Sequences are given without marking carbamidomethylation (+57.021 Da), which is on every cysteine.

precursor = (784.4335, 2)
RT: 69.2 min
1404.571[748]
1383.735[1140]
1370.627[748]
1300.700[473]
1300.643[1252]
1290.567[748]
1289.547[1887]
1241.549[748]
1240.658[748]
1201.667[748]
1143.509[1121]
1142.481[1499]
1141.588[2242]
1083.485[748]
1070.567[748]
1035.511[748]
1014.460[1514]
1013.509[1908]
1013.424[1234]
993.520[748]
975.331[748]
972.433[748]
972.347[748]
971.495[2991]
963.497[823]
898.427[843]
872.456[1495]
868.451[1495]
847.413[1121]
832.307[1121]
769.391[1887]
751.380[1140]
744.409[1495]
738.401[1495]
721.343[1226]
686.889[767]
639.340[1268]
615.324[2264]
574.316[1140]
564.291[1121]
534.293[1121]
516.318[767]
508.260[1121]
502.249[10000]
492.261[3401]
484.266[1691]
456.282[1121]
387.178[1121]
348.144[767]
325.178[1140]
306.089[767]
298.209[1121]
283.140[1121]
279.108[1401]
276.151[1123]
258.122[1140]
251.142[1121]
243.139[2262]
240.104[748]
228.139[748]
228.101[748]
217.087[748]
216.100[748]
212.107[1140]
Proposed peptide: ALLEGLVQEIPEEK
Estimated probability: 0.99
PTMs: none | Monoisotopic mass: 1566.8505 Da | Intensity explained: 29% | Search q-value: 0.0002 | Observed mass: 1566.852 Da
Peak identities: y2 = 276.151; y4 = 502.249; y5 = 615.324; y8 = 971.495; y10 = 1141.588; y12 = 1383.735; b3 = 298.209; b5 = 484.266; y3-H2O = 387.178; y9-NH3 2+ = 534.293

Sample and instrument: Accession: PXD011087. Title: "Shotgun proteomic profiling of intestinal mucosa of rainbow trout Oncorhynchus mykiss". Source organism: Oncorhynchus mykiss. Sample conditions: material: posterior intestinal mucosa; treatment: Yersinia ruckeri biotype 1 (CSF007-82) bath exposure; time: 3 days post exposure; extract: FASP tryptic digest. Proteins were subjected to digestion with trypsin. Data were collected on TripleTOF 5600.